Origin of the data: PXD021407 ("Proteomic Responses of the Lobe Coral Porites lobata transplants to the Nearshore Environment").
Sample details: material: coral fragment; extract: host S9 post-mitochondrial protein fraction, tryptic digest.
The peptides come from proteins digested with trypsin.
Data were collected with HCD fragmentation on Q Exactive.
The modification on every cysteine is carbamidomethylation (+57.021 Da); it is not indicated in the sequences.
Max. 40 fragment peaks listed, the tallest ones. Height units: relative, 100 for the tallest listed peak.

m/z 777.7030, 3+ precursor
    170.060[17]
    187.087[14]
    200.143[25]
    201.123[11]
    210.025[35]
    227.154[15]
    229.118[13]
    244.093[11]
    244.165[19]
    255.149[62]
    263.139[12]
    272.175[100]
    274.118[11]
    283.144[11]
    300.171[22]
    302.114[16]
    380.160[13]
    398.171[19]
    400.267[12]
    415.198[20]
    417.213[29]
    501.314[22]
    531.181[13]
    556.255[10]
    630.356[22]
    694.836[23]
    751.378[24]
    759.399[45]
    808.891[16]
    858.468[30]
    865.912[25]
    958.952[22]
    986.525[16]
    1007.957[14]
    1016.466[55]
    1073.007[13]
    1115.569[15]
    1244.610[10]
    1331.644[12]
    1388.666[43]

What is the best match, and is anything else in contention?
WLDWNDLGSEEQVEETRPK
Est. probability: 99%
Close rivals: nothing close

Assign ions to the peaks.
244.165 y2 +PK
400.267 y3 +R
501.314 y4 +T
630.356 y5 +E
759.399 y6 +E
858.468 y7 +V
986.525 y8 +Q
1115.569 y9 +E
1244.610 y10 +E
1331.644 y11 +S
1388.666 y12 +G
694.836 y12^2
751.378 y13^2 +L
808.891 y14^2 +D
865.912 y15^2 +N
958.952 y16^2 +W
1016.466 y17^2 +D
1073.007 y18^2 +L
300.171 b2 +WL
415.198 b3 +D
1007.957 y17-NH3^2
272.175 a2
201.123 int LD-CO
229.118 int LD
274.118 int DW-CO
302.114 int DW
531.181 int DWND

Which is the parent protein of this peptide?
Failed axon connections protein (PLOB_00025530, A0ABN8NQE3), residues 297 to 315.

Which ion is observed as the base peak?
The m/z 272.175 peak is a2, meaning the first 2 residues (WL), charge 1+, minus CO.

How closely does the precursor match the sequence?
Referenced to the computed m/z of 777.7011, the error is +2.4 ppm.